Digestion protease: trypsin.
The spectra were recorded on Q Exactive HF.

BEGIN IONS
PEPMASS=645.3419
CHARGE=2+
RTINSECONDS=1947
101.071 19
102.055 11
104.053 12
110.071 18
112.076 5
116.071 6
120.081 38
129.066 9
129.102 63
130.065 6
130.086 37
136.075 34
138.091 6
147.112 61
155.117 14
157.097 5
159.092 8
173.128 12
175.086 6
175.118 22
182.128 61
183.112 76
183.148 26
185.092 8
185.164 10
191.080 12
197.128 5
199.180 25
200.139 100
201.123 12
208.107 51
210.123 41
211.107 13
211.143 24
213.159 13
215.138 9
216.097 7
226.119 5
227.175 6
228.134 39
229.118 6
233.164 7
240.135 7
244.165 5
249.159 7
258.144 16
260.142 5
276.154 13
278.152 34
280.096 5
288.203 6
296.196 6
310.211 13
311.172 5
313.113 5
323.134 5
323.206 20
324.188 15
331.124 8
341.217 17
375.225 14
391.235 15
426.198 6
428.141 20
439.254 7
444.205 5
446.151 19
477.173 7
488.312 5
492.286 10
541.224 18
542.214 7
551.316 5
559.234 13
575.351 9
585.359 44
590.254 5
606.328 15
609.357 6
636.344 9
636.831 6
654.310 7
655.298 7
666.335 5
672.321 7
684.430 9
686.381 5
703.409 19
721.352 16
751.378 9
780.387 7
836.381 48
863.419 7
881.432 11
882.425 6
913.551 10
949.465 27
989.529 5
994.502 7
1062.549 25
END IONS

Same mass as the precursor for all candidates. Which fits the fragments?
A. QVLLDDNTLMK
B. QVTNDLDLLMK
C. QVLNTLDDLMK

Candidate A.

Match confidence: confident
Annotation: 147.112 y1, 278.152 y2, 391.235 y3, 492.286 y4, 606.328 y5, 721.352 y6, 836.381 y7, 949.465 y8, 1062.549 y9, 228.134 b2, 341.217 b3, 129.102 y1-H2O, 130.086 y1-NH3, 260.142 y2-H2O, 210.123 b2-H2O, 211.107 b2-NH3, 323.206 b3-H2O, 324.188 b3-NH3, 551.316 b5-H2O, 780.387 b7-H2O, 881.432 b8-H2O, 882.425 b8-NH3, 101.071 a1, 200.139 a2, 636.831 precursor-NH3(2+), 313.113 int DNT-H2O, 331.124 int DNT, 444.205 int DNTL, 446.151 int DDNT, 104.053 M immonium